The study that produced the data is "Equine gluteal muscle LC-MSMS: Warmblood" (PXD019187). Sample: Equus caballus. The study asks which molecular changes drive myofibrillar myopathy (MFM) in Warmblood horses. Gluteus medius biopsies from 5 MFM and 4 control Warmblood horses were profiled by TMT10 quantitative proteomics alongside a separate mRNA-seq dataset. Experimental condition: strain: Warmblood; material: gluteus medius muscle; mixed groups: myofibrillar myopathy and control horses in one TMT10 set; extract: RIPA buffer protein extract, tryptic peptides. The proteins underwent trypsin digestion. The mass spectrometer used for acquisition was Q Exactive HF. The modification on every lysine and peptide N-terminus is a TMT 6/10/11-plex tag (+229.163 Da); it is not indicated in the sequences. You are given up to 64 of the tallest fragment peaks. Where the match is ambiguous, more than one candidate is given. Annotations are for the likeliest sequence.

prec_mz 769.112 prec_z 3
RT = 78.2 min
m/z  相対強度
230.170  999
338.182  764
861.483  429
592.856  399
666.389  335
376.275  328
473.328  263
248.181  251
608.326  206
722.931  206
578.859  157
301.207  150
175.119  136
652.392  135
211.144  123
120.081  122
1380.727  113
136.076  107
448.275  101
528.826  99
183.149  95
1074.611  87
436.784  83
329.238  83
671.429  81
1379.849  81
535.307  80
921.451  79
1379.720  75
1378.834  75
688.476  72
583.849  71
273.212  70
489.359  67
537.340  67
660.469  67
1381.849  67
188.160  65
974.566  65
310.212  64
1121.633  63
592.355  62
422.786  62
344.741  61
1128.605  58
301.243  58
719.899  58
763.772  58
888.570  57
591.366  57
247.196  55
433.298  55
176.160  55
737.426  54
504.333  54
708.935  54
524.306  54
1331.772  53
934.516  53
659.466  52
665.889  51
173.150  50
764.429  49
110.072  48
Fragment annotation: 230.170 [intact tag] | 338.182 [y2] | 861.483 [y7] | 592.856 [b7++] | 666.389 [b8++] | 722.931 [b9++] | 175.119 [y1] | 120.081 [F immonium] | 136.076 [Y immonium] | 528.826 [b6++] | 436.784 [b4++] | 688.476 [b2] | 583.849 [b7-H2O++] | 974.566 [y8] | 310.212 [internal PLV] | 1121.633 [y9] | 344.741 [b2++] | 524.306 [internal PLVVD] | 1331.772 [b8] | 764.429 [y6]
Candidate peptides:
  TKPSPSQFLPLVVDYR: 99%
Monoisotopic mass: 2304.3247 Da; Matched intensity: 51%; Bond coverage: 9 of 15; Source protein: Polyribonucleotide nucleotidyltransferase 1, mitochondrial (PNPT1, F6TCK1); Location: 88-103; Observed mass: 2304.314 Da